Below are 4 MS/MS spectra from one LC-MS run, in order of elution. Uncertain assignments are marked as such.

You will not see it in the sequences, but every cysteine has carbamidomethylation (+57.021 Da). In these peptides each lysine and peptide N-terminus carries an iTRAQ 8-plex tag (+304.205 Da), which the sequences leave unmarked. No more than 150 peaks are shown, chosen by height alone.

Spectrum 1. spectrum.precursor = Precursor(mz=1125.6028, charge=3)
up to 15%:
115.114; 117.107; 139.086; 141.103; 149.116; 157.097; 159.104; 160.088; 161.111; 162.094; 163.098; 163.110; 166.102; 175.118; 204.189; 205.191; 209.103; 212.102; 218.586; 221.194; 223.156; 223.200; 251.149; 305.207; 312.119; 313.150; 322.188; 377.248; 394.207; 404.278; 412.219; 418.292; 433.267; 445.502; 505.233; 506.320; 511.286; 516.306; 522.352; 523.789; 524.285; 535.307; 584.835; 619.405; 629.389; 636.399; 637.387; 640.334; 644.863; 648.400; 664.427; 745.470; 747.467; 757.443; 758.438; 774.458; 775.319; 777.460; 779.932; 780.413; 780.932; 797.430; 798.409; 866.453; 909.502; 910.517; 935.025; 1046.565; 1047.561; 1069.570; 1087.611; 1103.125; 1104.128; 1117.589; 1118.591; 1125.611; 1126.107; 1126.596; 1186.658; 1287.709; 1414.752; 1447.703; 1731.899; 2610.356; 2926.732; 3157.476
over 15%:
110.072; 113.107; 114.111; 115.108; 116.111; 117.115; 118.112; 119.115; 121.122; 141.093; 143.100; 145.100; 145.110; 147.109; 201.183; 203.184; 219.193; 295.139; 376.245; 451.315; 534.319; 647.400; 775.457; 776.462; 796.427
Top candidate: AGTLQPGGTVVEGTAGN[+0.9840]TGIGLAHICNAK selected as M+1, likely, 65% / AGTLQPGGTVVEGTAGNTGIGLAHICNAK selected as M+2, long shot, 25%
Fragment matches (best match):
  775.457 b5+
  116.111 reporter ion
  117.115 reporter ion
  119.115 reporter ion
  118.112 reporter ion
  115.108 reporter ion
  121.122 reporter ion
  113.107 reporter ion
  114.111 reporter ion
  776.462 b5+ isotope
  376.245 b1+
  451.315 y1+
  796.427 y4+
  647.400 b4+
  534.319 b3+
  110.072 imm. H
  522.352 y2+
  1117.589 y7+
  909.502 y5+
  523.789 y6++
  1046.565 y6+
  1186.658 b10+
  433.267 b2+
  779.932 y12++
  1069.570 b9-H2O+
  313.150 internal PGGT
  516.306 b3-H2O+
  629.389 b4-H2O+
  747.467 a5+
  797.430 y4+ isotope
  648.400 b4+ isotope
  777.460 b5+ 2nd isotope
  1047.561 y6+ isotope
  412.219 internal PGGTV
  223.156 internal HI-CO
  619.405 a4+
  251.149 internal HI
  209.103 internal AH
  1287.709 y9+
  377.248 b1+ isotope
  117.107 reporter ion
  757.443 b5-H2O+
  511.286 internal PGGTVV
  1118.591 y7+ isotope
  1087.611 b9+
  115.114 reporter ion
  212.102 internal PGG
  506.320 a3+
  1414.752 b12+
  636.399 y3+
  322.188 internal LAH

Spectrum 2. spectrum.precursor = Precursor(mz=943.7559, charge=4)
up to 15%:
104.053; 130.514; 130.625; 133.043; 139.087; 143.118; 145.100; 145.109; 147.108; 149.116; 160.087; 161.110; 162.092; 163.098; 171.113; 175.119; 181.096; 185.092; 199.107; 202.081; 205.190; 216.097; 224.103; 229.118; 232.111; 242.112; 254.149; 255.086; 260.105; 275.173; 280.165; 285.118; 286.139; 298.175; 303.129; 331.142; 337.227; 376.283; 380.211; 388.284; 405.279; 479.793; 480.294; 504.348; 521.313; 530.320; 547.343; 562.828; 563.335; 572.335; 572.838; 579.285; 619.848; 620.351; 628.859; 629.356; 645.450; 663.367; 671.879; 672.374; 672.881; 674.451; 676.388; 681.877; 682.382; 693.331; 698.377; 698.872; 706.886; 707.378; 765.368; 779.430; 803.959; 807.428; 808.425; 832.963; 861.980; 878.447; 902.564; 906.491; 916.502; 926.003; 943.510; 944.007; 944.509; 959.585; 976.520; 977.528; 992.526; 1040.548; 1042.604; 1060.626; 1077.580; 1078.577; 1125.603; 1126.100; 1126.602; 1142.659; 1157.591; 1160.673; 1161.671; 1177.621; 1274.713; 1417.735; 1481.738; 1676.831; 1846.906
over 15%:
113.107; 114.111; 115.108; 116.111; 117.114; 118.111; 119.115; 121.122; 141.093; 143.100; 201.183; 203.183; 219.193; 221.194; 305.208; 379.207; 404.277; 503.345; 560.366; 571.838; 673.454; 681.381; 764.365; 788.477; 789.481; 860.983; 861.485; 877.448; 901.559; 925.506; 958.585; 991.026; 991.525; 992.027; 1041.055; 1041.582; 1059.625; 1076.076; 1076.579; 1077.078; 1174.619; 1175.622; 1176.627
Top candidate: VVGIDLGTTNSCVAVMEGGKPTVIANAEGFR selected as M+1, near certain, 99%
Mods: only the fixed ones; Matched intensity: 72%; Residues the ladder does not order: S11-C12, P21-T22, A27-E28, G29-F30
Fragment matches:
  1174.619 y11+
  404.277 b1+
  788.477 b5+
  1175.622 y11+ isotope
  116.111 reporter ion
  119.115 reporter ion
  503.345 b2+
  118.111 reporter ion
  117.114 reporter ion
  121.122 reporter ion
  1076.579 y18++ isotope
  115.108 reporter ion
  673.454 b4+
  861.485 y14++ isotope
  113.107 reporter ion
  991.525 y16++ isotope
  901.559 b6+
  114.111 reporter ion
  958.585 b7+
  877.448 y8+
  560.366 b3+
  991.026 y16++
  764.365 y7+
  789.481 b5+ isotope
  1076.076 y18++
  1176.627 y11+ 2nd isotope
  379.207 y3+
  1077.078 y18++ 2nd isotope
  860.983 y14++
  925.506 y15++
  1059.625 b8+
  1041.055 y17++ isotope
  992.027 y16++ 2nd isotope
  171.113 internal GI
  133.043 imm. C(cam)
  405.279 b1+ isotope
  977.528 y9+ isotope
  1077.580 y18++ 3rd isotope
  959.585 b7+ isotope
  902.564 b6+ isotope
  175.119 y1+
  693.331 y6+
  878.447 y8+ isotope
  331.142 internal CVA
  504.348 b2+ isotope
  926.003 y15++ isotope
  216.097 internal TN
  861.980 y14++ 2nd isotope
  1040.548 y17++
  202.081 internal NS
  1060.626 b8+ isotope
  1126.100 y19++ isotope
  765.368 y7+ isotope
  232.111 internal CV-CO
  1161.671 b9+ isotope
  674.451 b4+ isotope
  992.526 y16++ 3rd isotope
  286.139 internal GID
  1274.713 b10+
  303.129 internal TNS
  376.283 a1+
  676.388 internal EGGK
  1142.659 b9-H2O+
  143.118 internal GI-CO
  1177.621 y11+ 3rd isotope
  1126.602 y19++ 2nd isotope
  579.285 y5+
  285.118 internal TNS-H2O
  1125.603 y19++
  229.118 internal ID
  199.107 internal PT
  298.175 internal PTV
  916.502 y15-H2O++
  260.105 internal CV
  1157.591 y11-NH3+
  976.520 y9+
  803.959 y12++
  104.053 imm. M
  280.165 internal PTV-H2O
  181.096 internal PT-H2O
  380.211 y3+ isotope
  1160.673 b9+

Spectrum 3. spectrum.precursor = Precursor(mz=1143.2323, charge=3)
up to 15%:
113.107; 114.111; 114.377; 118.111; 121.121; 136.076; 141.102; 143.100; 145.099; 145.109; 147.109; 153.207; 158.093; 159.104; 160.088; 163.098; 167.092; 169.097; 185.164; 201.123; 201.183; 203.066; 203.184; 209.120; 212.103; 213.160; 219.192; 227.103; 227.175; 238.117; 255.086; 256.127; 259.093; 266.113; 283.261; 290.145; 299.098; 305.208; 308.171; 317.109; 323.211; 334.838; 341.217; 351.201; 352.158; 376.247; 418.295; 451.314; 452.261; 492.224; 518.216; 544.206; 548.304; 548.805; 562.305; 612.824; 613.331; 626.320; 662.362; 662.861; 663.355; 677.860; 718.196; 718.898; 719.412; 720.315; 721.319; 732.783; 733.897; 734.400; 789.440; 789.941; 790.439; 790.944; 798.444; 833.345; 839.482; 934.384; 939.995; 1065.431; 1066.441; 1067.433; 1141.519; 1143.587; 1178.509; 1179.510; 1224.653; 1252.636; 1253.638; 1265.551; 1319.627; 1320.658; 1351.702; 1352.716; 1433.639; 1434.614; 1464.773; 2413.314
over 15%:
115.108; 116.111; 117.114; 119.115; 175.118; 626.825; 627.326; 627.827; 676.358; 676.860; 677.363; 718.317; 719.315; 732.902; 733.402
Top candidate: ALREEGYEVILVN[+0.9840]SNPASIMTDPEMADR selected as M+2, likely, 70% / ALREEGYEVILVNSNPASIMTDPEMADR selected as M+3, long shot, 15% / ALREEGYEVILVNSN[+0.9840]PASIMTDPEMADR selected as M+2, long shot, 5%
Fragment matches (best match):
  626.825 b8++
  676.358 b9++
  676.860 b9++ isotope
  718.317 y6+
  627.326 b8++ isotope
  732.902 b10++
  719.315 y6+ isotope
  733.402 b10++ isotope
  627.827 b8++ 2nd isotope
  175.118 y1+
  116.111 reporter ion
  677.363 b9++ 2nd isotope
  117.114 reporter ion
  115.108 reporter ion
  119.115 reporter ion
  121.121 reporter ion
  118.111 reporter ion
  733.897 b10++ 2nd isotope
  114.111 reporter ion
  1065.431 y9+
  113.107 reporter ion
  1252.636 b8+
  720.315 y6+ 2nd isotope
  789.941 b11++ isotope
  1351.702 b9+
  256.127 internal PAS
  789.440 b11++
  492.224 y4+
  1253.638 b8+ isotope
  238.117 internal PAS-H2O
  934.384 y8+
  734.400 b10++ 3rd isotope
  141.102 internal PA-CO
  1352.716 b9+ isotope
  1464.773 b10+
  376.247 b1+
  136.076 imm. Y
  169.097 internal PA
  562.305 b7++
  259.093 internal EE
  1265.551 y11+
  1179.510 y10+ isotope
  227.103 internal PE
  185.164 internal VI-CO
  452.261 b5++
  833.345 y7+
  677.860 b9++ 3rd isotope
  1178.509 y10+
  721.319 y6+ 3rd isotope
  1224.653 a8+
  790.944 b11++ 3rd isotope
  1433.639 y13+
  939.995 b14++
  790.439 b11++ 2nd isotope
  212.103 internal NP
  317.109 internal N[+0.9840]SN
  544.206 internal PEMAD
  227.175 internal IL
  1066.441 y9+ isotope
  299.098 internal N[+0.9840]SN-H2O
  213.160 internal VI
  158.093 y1-NH3+
  201.123 internal SI
  203.066 internal N[+0.9840]S
  290.145 y2+

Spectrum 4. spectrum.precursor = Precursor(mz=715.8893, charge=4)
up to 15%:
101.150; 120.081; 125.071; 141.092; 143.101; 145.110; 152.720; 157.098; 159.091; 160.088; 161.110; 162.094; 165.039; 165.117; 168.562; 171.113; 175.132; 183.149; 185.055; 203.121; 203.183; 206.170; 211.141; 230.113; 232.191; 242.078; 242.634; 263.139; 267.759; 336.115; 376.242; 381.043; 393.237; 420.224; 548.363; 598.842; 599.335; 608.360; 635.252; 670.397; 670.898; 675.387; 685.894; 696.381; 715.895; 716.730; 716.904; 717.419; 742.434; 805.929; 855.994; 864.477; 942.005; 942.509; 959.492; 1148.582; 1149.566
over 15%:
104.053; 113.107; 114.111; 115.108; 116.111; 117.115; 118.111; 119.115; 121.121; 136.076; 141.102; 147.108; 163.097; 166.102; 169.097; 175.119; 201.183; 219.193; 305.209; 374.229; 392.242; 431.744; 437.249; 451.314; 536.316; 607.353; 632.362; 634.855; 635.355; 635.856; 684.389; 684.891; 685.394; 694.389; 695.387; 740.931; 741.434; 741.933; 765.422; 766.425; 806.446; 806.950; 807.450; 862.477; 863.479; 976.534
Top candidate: SPMGRPPGLAVLMVGDNPASAVYVR selected as M+2, near certain, 98%
Mods: only the fixed ones; Matched intensity: 80%; Residues the ladder does not order: P2-L9, G15-D16, Y23-V24
Fragment matches:
  684.389 b11++
  634.855 b10++
  740.931 b12++
  684.891 b11++ isotope
  741.434 b12++ isotope
  635.355 b10++ isotope
  113.107 reporter ion
  862.477 y8+
  121.121 reporter ion
  117.115 reporter ion
  694.389 y6+
  119.115 reporter ion
  116.111 reporter ion
  115.108 reporter ion
  175.119 y1+
  392.242 b1+
  114.111 reporter ion
  118.111 reporter ion
  863.479 y8+ isotope
  685.394 b11++ 2nd isotope
  741.933 b12++ 2nd isotope
  104.053 imm. M
  695.387 y6+ isotope
  536.316 y4+
  136.076 imm. Y
  765.422 y7+
  437.249 y3+
  807.450 b13++ 2nd isotope
  141.102 internal PA-CO
  607.353 y5+
  806.446 b13++
  169.097 internal PA
  305.209 whole tag
  431.744 y8++
  806.950 b13++ isotope
  766.425 y7+ isotope
  635.856 b10++ 2nd isotope
  976.534 y9+
  942.005 b16++
  599.335 b9++
  742.434 b12++ 3rd isotope
  608.360 y5+ isotope
  959.492 y9-NH3+
  685.894 b11++ 3rd isotope
  1148.582 y11+
  942.509 b16++ isotope
  864.477 y8+ 2nd isotope
  855.994 b14++
  675.387 b11-H2O++
  420.224 y3-NH3+
  171.113 internal GL
  157.098 internal VG
  263.139 internal VY
  230.113 internal ASA

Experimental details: The sample analysed here came from Microcystis aeruginosa. Cells ground in liquid nitrogen, TCA/acetone precipitation, SDT lysis, FASP trypsin digestion, 8-plex iTRAQ labelling, pooled, SCX fractionation into 15 fractions, C18 nanoLC-MS/MS (60 min) on Q Exactive, positive mode, top-10 HCD. enzyme=trypsin. Mass spectrometer: Q Exactive HF. Fragmentation method: HCD.